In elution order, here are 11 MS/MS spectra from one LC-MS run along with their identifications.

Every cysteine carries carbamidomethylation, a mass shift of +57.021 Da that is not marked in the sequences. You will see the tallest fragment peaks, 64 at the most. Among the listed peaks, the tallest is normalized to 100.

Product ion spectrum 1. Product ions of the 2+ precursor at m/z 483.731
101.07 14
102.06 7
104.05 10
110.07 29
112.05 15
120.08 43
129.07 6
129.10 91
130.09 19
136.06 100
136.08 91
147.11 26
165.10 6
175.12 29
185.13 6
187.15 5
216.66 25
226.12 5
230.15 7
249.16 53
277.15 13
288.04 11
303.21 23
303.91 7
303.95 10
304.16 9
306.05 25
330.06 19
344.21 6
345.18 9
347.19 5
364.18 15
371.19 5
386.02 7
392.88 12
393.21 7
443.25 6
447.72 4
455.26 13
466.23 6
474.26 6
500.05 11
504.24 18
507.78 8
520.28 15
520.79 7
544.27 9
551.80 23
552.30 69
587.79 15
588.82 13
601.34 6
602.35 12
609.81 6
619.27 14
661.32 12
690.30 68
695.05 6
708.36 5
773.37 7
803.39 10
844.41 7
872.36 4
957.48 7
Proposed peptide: YLADAEER
Conf.: high, 99%
Modifications: none
Explained intensity: 27%
Organism: Mus musculus
Order taken from the database: A5-E6
Assigned peaks:
- y1, 175.12
- y2, 304.16
- y4, 504.24
- y5, 619.27
- y6, 690.30
- y7, 803.39
- b2, 277.15
- a2, 249.16
- int. LADA, 371.19
- Imm-E, 102.06
- Imm-Y, 136.08

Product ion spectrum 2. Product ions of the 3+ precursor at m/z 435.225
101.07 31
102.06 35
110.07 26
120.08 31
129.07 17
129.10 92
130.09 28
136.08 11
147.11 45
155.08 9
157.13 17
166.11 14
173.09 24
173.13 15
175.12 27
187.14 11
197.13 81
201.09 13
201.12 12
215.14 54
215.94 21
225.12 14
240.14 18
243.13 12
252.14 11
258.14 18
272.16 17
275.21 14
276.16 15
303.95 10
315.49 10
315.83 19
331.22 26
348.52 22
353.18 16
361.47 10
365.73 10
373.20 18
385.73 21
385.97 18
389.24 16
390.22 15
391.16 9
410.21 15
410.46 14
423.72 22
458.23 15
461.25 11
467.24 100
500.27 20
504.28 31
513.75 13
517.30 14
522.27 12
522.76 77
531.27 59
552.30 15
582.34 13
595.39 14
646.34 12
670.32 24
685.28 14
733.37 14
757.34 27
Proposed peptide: EIQSTLEGDRR
Conf.: high, 99%
Modifications: none
Explained intensity: 36%
Organism: Mus musculus
Order taken from the database: E1-I2, L6-E7, G8-D9
Assigned peaks:
- y1, 175.12
- y2, 331.22
- y2++, 166.11
- y4++, 252.14
- y6++, 373.20
- y7++, 423.72
- y8++, 467.24
- y9++, 531.27
- b2, 243.13
- b4, 458.23
- y9-H2O++, 522.27
- y9-NH3++, 522.76
- b2-H2O, 225.12
- b3-H2O, 353.18
- a1, 102.06
- a2, 215.14
- Imm-Q, 101.07
Probable second peptide in the scan: AEKELSEQIEK, charge 3, m/z 435.23; its peaks: y1 147.11, b2 201.09, y2 276.16, y3 389.24, y4 517.30, y5 646.34, y6 733.37

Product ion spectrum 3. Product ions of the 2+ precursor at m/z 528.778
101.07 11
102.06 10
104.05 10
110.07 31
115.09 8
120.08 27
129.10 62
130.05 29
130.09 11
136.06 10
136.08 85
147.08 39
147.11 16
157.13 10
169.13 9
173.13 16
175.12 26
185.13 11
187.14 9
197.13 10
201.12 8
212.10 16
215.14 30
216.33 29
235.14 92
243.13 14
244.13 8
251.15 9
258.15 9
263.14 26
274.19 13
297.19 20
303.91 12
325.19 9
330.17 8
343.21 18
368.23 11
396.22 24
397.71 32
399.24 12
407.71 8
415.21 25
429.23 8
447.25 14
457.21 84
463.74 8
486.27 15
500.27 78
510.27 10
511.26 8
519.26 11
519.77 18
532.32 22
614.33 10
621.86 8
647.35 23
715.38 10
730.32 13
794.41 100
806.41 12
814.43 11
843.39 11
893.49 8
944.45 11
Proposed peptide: YVFDTQKR
Conf.: high, 99%
Modifications: none
Explained intensity: 35%
Organism: Mus musculus
Order taken from the database: T5-K7
Assigned peaks:
- y1, 175.12
- y4, 532.32
- y5, 647.35
- y6, 794.41
- y6++, 397.71
- y7, 893.49
- y7++, 447.25
- b2, 263.14
- a2, 235.14
- parent-H2O++, 519.77
- Imm-Q, 101.07
- Imm-F, 120.08
- Imm-Y, 136.08

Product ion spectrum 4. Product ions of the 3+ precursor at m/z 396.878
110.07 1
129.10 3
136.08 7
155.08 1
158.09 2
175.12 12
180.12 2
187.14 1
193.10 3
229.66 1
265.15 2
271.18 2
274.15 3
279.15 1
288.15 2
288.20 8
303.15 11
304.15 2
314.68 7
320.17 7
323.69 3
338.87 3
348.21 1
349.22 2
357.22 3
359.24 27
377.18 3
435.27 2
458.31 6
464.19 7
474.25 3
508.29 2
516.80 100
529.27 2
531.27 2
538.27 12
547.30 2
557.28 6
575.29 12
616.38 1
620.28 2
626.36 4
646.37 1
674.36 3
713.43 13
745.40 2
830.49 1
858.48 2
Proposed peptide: LGRLEGVCER
Conf.: fairly high, 90%
Modifications: only the fixed ones
Explained intensity: 13%
Organism: Mus musculus
Order taken from the database: G2-E5, C8-E9
Assigned peaks:
- y1, 175.12
- y3, 464.19
- y5, 620.28
- y9++, 538.27
- b6, 626.36
- y1-NH3, 158.09
- y9-H2O++, 529.27

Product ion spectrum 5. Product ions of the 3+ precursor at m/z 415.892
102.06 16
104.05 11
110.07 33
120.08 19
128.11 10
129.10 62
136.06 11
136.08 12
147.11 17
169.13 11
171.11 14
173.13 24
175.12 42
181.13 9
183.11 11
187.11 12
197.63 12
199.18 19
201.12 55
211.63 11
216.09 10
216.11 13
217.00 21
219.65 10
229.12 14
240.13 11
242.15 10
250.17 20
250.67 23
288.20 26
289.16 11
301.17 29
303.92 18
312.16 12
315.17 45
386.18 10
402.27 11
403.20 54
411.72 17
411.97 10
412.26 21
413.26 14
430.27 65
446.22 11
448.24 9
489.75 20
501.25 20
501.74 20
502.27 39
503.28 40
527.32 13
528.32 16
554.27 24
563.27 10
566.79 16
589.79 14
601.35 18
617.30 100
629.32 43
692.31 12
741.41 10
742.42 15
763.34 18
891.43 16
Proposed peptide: ILQKAEDLCR
Conf.: high, 99%
Modifications: only the fixed ones
Explained intensity: 16%
Organism: Mus musculus
Order taken from the database: L2-Q3, L8-C9
Assigned peaks:
- y1, 175.12
- y3, 448.24
- y4, 563.27
- y5, 692.31
- y6, 763.34
- y7, 891.43
- y7++, 446.22
- y9++, 566.79
- y3-NH3++, 216.11
- y8-H2O++, 501.25
- y8-NH3++, 501.74
- a2, 199.18
- Imm-E, 102.06
Probable second peptide in the scan: KISTPVDVNNR, charge 3, m/z 414.90; its peaks: y2 289.16, y3 403.20, b4 430.27, y4 502.27, b5 527.32, y5 617.30, b7 741.41

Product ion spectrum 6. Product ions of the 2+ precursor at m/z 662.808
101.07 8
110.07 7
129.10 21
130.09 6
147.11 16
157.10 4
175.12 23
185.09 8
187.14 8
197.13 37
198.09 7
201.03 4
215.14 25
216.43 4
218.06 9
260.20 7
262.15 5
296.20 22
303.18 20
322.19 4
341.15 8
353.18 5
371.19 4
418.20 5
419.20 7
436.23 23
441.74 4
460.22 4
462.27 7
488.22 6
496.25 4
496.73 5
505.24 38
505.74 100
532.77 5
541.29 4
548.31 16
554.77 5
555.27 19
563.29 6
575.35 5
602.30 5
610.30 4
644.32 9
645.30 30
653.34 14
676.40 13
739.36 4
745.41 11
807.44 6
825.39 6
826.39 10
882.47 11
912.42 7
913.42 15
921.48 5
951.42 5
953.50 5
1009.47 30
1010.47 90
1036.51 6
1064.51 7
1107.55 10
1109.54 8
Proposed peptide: GCADNMTLTVSR
Conf.: fairly high, 90%
Modifications: only the fixed ones
Explained intensity: 11%
Organism: Mus musculus
Order taken from the database: G1-C2, T9-V10
Assigned peaks:
- y1, 175.12
- y2, 262.15
- y4, 462.27
- y5, 575.35
- y6, 676.40
- y7, 807.44
- y8, 921.48
- y9, 1036.51
- y10, 1107.55
- b2, 218.06
Probable second peptide in the scan: LTVPSSQNSSFR, charge 2, m/z 661.84; its peaks: b2 215.14, y2 322.19, y5 610.30, y7 825.39, y8 912.42, y9 1009.47

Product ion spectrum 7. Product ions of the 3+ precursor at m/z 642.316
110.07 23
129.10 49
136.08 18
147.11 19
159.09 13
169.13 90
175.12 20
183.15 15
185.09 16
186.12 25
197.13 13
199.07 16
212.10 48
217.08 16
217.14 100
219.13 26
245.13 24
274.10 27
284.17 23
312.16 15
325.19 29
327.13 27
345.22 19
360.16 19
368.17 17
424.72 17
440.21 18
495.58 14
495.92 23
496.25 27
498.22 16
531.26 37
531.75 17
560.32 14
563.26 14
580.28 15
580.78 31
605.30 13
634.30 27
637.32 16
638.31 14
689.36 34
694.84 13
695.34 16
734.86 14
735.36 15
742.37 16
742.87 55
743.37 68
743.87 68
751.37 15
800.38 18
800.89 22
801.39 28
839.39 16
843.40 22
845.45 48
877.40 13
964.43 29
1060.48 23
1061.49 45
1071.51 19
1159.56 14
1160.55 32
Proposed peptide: HKQEDIPISGWAVECR
Conf.: fairly high, 90%
Modifications: only the fixed ones
Explained intensity: 13%
Organism: Mus musculus
Order taken from the database: H1-I6, G10-W11, V13-C15
Assigned peaks:
- y1, 175.12
- y4, 563.26
- y5, 634.30
- y7, 877.40
- y8, 964.43
- b6, 751.37
- b7++, 424.72
- y9-NH3, 1060.48
- b11-H2O++, 637.32
- Imm-H, 110.07
- Imm-W, 159.09

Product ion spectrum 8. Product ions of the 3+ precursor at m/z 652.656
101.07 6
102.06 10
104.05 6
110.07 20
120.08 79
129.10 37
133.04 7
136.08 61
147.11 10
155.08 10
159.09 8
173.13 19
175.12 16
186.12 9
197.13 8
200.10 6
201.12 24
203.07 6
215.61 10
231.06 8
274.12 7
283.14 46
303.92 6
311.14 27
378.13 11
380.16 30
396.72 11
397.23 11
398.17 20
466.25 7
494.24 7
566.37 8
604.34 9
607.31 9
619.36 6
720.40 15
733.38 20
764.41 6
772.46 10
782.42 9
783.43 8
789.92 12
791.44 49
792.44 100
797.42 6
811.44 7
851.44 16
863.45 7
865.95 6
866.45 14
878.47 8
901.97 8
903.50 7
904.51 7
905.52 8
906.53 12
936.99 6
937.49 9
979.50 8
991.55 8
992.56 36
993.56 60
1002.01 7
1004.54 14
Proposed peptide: DDFLCLEGKEFNSLIR
Conf.: fairly high, 90%
Modifications: only the fixed ones
Explained intensity: 17%
Organism: Mus musculus
Order taken from the database: C5-K9, E10-I15
Assigned peaks:
- y1, 175.12
- y7, 878.47
- y12++, 733.38
- y13++, 789.92
- y14++, 863.45
- b2, 231.06
- b3, 378.13
- a2, 203.07
- Imm-E, 102.06
- Imm-F, 120.08
- Imm-C(cam), 133.04

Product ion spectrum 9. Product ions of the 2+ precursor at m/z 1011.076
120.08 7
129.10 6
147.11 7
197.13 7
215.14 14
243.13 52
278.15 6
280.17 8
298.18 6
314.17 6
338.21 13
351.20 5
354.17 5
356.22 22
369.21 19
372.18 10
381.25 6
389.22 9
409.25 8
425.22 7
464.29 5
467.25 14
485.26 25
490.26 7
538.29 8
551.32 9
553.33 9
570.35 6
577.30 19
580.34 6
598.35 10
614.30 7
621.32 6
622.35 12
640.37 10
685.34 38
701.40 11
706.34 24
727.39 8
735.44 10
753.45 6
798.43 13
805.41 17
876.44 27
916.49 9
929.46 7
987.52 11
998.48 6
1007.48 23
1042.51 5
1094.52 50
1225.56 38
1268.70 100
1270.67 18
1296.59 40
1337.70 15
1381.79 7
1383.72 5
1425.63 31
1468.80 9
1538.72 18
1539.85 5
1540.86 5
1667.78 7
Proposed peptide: ALPSLASLPALASQPALASSR
Conf.: fairly high, 90%
Modifications: none
Explained intensity: 29%
Organism: Mus musculus
Order taken from the database: A1-S4, P9-L11, S13-Q14, P15-R21
Assigned peaks:
- y7, 701.40
- y9, 916.49
- y10, 987.52
- y13, 1268.70
- y14, 1381.79
- y15, 1468.80
- y16, 1539.85
- b4, 369.21
- b6, 553.33
- b7, 640.37
- b8, 753.45
- y10-H2O++, 485.26
- b4-H2O, 351.20
- b5-H2O, 464.29
- b7-H2O, 622.35
- b8-H2O, 735.44
- int. LPS-H2O, 280.17
- int. LPS, 298.18
- y16 13C, 1540.86
Probable second peptide in the scan: ELLELEAMSMAVESTGNAK, charge 2, m/z 1012.00; its peaks: y1 147.11, b2 243.13, b3 356.22, y4 389.22, y5 490.26, y6 577.30, b5 598.35, y7 706.34, b6 727.39, b7 798.43, y8 805.41, y9 876.44, b8 929.46, y10 1007.48, y11 1094.52, y12 1225.56, y13 1296.59, y14 1425.63, y15 1538.72

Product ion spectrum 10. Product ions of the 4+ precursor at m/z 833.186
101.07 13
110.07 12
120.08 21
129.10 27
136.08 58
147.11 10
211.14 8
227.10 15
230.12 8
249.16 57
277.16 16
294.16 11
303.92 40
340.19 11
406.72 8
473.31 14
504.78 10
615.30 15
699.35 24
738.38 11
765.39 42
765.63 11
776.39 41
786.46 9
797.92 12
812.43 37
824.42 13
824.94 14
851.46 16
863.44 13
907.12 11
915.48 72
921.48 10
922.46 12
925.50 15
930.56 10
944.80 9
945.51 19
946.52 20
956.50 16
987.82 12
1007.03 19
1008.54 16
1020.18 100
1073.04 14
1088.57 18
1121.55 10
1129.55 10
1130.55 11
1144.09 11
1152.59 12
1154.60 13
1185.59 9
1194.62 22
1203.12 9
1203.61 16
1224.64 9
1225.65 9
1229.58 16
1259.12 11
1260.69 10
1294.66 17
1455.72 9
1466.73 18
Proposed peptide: GRDLEQILTQYTAFVKPAFEEFCLPTKK
Conf.: fairly high, 90%
Modifications: only the fixed ones
Explained intensity: 34%
Organism: Mus musculus
Order taken from the database: G1-Q6, A13-V15, P17-L24, P25-K27
Assigned peaks:
- y1, 147.11
- y4, 473.31
- y12, 1466.73
- y13++, 797.92
- y16++, 956.50
- y17++, 1007.03
- y18++, 1088.57
- y19++, 1152.59
- y20++, 1203.12
- b6, 699.35
- b7, 812.43
- b7++, 406.72
- b8, 925.50
- b10, 1154.60
- y1-H2O, 129.10
- y19-NH3++, 1144.09
- y20-NH3++, 1194.62
- b9-H2O, 1008.54
- b9-H2O++, 504.78
- Imm-Q, 101.07
- Imm-F, 120.08
- Imm-Y, 136.08

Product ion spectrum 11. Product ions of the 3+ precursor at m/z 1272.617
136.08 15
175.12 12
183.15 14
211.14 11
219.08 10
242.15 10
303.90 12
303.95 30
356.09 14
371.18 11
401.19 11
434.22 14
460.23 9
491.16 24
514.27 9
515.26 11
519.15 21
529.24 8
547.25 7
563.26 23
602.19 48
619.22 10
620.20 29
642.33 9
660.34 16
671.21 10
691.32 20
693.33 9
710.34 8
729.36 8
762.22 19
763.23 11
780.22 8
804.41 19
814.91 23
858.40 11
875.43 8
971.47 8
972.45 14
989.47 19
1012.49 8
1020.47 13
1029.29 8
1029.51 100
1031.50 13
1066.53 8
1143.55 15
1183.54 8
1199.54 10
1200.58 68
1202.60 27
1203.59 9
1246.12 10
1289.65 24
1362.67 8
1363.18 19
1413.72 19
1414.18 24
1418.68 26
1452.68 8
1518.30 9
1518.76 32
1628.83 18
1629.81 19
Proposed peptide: SMLQSLSQNPDLAAQMMLNNPLFAGNPQLQEQMR
Conf.: fairly high, 90%
Modifications: none
Explained intensity: 51%
Organism: Mus musculus
Order taken from the database: S1-M2, L3-Q4, S7-Q8, P10-N20, P21-L22, F23-A24, P27-Q28, Q32-M33
Assigned peaks:
- y1, 175.12
- y3, 434.22
- y4, 563.26
- y5, 691.32
- y6, 804.41
- y8, 1029.51
- y8++, 515.26
- y9, 1143.55
- y10, 1200.58
- y12, 1418.68
- y14, 1628.83
- y14++, 814.91
- y25++, 1414.18
- b2, 219.08
- b4, 460.23
- b5, 547.25
- b6, 660.34
- b8, 875.43
- b9, 989.47
- y8-NH3, 1012.49
- b5-H2O, 529.24
- b6-H2O, 642.33
- b7-H2O, 729.36
- b8-NH3, 858.40
- b9-H2O, 971.47
- b9-NH3, 972.45
- b11-H2O, 1183.54
- int. PL-CO, 183.15
- int. PL, 211.14
- int. LQ, 242.15

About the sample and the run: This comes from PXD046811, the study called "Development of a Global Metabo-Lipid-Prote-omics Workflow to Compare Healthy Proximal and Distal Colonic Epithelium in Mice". The sample material stems from Mus musculus. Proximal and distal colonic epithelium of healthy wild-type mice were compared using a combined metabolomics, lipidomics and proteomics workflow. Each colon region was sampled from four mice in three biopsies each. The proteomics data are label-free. Experimental condition: genotype: wild type; health: healthy. Enzyme used for proteolysis: trypsin. Spectra from Q Exactive HF-X, fragmentation method HCD.